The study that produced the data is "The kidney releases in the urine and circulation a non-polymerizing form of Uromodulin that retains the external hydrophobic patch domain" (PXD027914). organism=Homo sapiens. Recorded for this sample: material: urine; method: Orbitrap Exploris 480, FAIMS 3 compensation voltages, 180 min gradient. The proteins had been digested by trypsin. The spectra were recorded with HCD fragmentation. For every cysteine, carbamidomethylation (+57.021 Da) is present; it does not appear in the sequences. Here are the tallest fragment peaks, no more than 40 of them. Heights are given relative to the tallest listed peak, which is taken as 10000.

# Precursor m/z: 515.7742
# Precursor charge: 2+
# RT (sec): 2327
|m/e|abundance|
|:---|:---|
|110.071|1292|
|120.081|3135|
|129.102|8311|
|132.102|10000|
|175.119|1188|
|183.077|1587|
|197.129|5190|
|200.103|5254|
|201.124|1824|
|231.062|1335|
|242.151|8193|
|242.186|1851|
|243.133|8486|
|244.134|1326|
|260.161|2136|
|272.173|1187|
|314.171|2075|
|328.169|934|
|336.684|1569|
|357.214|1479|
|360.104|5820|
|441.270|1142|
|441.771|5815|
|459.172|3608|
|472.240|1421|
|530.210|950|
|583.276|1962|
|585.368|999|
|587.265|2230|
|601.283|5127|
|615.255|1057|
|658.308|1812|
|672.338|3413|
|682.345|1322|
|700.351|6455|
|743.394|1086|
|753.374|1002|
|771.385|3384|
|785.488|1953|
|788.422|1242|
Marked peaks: 132.10: y_1, 260.16: y_2, 242.19: b_2, 357.21: b_3, 472.24: b_4, 601.28: b_5, 700.35: b_6, 771.39: b_7, 242.15: y_2-H2O, 243.13: y_2-NH3, 314.17: y_3-NH3, 583.28: b_5-H2O, 682.35: b_6-H2O, 753.37: b_7-H2O, 743.39: a_7, 360.10: DDE internal, 459.17: DDEV internal
Suggested sequence: LKDDEVAQL
Posterior probability: 99%
Could also be: -
PTMs: none
Theoretical neutral mass: 1029.5342 Da
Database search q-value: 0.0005
Source protein: L-lactate dehydrogenase B chain (LDHB, P07195)
Position in protein: 309-317
Measured neutral mass: 1029.534 Da
Cleavage: one end was not made by the enzyme
Order not shown by the fragments: L1-K2